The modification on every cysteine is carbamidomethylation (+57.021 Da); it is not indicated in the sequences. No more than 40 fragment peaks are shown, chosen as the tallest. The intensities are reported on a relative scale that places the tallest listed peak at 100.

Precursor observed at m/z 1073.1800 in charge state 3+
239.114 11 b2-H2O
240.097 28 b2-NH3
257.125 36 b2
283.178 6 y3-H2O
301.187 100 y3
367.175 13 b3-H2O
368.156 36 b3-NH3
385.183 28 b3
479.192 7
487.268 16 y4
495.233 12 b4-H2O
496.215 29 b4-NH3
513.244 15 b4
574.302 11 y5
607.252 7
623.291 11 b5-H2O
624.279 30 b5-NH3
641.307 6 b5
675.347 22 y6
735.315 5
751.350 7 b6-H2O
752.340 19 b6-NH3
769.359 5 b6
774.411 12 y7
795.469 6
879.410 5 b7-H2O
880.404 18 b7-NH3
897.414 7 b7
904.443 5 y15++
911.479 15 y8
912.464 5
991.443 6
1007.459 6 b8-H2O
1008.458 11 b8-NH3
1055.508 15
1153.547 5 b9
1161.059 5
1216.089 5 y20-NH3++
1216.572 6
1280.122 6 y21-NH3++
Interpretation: QQQQQQQQQQQQQQQQQQHVTSWPGK as its M+1 isotope (very low); or QQQQQQQQQQQ[+0.9840]QQQQQQQHVTSWPGK (very low); or QQQQQQQQQQ[+0.9840]QQQQQQQQHVTSWPGK (very low); or QQQQQQQQQ[+0.9840]QQQQQQQQQHVTSWPGK (very low)

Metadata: Species sampled: Homo sapiens. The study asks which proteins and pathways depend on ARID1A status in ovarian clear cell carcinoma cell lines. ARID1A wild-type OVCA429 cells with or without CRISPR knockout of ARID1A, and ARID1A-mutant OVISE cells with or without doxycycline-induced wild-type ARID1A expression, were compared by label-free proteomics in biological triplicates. Recorded for this sample: strain: OVISE; material: cultured cells; genotype: ARID1A mutant with tet-inducible wild-type ARID1A; treatment: vehicle (DMSO); time: 96 h; medium: RPMI 1640 with 10% fetal calf serum. The digest was prepared with trypsin. Precursors were fragmented using HCD.